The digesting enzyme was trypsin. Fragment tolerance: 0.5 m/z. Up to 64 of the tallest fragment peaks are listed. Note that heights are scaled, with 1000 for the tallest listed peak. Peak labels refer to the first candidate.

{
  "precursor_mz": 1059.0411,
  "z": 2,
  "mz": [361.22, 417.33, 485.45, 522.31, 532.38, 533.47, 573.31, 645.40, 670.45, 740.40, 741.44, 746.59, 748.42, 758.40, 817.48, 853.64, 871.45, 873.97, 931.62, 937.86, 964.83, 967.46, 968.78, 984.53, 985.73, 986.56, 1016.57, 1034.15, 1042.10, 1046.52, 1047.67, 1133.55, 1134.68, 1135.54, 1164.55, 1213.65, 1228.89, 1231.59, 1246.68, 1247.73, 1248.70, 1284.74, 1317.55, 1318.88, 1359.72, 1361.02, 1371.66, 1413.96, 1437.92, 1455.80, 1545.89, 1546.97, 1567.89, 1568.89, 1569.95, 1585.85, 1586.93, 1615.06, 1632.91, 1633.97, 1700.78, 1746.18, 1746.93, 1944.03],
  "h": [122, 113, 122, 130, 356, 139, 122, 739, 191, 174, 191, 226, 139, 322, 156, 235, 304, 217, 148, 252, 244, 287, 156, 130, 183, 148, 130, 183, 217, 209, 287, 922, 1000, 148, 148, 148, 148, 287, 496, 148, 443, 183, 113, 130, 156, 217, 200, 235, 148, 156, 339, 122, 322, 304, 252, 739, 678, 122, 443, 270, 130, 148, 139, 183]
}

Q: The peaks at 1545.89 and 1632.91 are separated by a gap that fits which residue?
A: Subtraction gives 87.02, which matches the residue mass of serine (S) (87.03).

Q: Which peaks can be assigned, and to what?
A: 417.33 y3, 485.45 b5, 532.38 y4, 533.47 y4 iso1, 645.40 y5, 740.40 b8-H2O, 741.44 b8-NH3, 746.59 y6, 758.40 b8, 817.48 y7, 871.45 b9, 931.62 y8, 967.46 b10-NH3, 984.53 b10, 1046.52 y9, 1133.55 y10, 1246.68 y11, 1247.73 y11 iso1, 1359.72 y12, 1371.66 b14, 1455.80 b15-NH3, 1545.89 y14, 1546.97 y14 iso1, 1567.89 b16-H2O, 1568.89 b16-H2O iso1, 1585.85 b16, 1586.93 b16 iso1, 1632.91 y15, 1633.97 y15 iso1, 1700.78 b17

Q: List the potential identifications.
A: SNAVLSGELISDNATIDEIR (confident)

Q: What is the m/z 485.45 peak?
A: Peak at m/z 485.45, assigned b5: the first 5 residues (SNAVL), charge 1+.